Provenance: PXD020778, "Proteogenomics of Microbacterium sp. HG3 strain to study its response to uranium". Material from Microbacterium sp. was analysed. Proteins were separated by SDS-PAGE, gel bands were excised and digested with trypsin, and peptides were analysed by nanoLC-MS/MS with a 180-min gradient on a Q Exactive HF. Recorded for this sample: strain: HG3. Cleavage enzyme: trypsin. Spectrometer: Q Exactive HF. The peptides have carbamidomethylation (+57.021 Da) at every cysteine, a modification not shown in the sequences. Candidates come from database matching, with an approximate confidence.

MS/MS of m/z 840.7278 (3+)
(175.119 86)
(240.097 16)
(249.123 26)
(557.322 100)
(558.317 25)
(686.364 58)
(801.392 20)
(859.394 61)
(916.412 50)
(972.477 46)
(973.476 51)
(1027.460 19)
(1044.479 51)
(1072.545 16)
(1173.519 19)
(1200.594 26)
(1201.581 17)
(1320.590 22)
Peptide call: TSSLHAFDIVEFEQDDEPWVR - near certain, 99%
Modified residues: none | Chemical formula: C113H162N28O38 | Theoretical neutral mass: 2519.1605 Da | Precursor error: +0.4 ppm | Matched intensity: 86% | Backbone bonds with an ion: 10 of 20 | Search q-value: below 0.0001 | Measured neutral mass: 2519.162 Da | Residues the ladder does not order: T1-D8, V10-E11, P18-V20
Peak labels: y4 at 557.322, y1 at 175.119, b8 at 859.394, y5 at 686.364, b9 isotope at 973.476, y8 at 1044.479, y7 at 916.412, b9 at 972.477, b11 at 1200.594, y10 at 1320.590, y6 at 801.392, y8-17 at 1027.460, y9 at 1173.519